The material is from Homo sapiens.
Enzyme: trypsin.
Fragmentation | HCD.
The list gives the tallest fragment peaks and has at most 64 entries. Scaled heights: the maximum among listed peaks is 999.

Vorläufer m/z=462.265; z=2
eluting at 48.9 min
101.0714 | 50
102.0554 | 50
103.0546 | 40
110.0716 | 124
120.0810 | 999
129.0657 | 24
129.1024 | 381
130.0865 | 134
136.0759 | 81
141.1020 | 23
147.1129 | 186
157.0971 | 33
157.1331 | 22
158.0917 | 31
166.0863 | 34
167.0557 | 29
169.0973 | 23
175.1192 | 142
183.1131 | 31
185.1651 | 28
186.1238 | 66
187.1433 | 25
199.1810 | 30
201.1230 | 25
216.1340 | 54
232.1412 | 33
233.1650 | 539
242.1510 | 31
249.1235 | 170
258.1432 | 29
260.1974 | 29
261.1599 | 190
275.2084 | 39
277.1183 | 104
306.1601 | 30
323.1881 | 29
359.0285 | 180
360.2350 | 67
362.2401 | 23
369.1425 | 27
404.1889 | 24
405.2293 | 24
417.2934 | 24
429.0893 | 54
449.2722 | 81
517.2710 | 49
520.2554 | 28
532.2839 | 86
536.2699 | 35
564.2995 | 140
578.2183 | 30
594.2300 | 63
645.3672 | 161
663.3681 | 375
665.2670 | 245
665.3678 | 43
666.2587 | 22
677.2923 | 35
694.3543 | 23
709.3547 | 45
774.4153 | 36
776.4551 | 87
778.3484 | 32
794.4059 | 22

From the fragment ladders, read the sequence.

With a charge of 2+, the precursor at m/z 462.265 amounts to 922.515 Da as a neutral molecule.

y series from the C-terminal end, starting value H2O + H+ (19.018):
y1 147.1129: +128.0951 = K
y2 275.2084: +128.0955 = K
y3 362.2401: +87.0317 = S
y4 449.2722: +87.0321 = S
y5 564.2995: +115.0273 = D
y6 663.3681: +99.0686 = V
y7 776.4551: +113.0870 = L/I
The whole peptide (MH+) lies 147.07 above the last y ion, matching F

The matched peptide is FLVDSSKK, calculated mass 922.512 Da. The mass differences alone cannot distinguish L from I.

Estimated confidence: 0.99
Peaks accounted for: 147.11 -> y1 | 275.21 -> y2 | 362.24 -> y3 | 449.27 -> y4 | 564.30 -> y5 | 663.37 -> y6 | 776.46 -> y7 | 261.16 -> b2 | 129.10 -> y1-H2O | 130.09 -> y1-NH3 | 216.13 -> y4-H2O^2 | 233.17 -> a2 | 120.08 -> imm F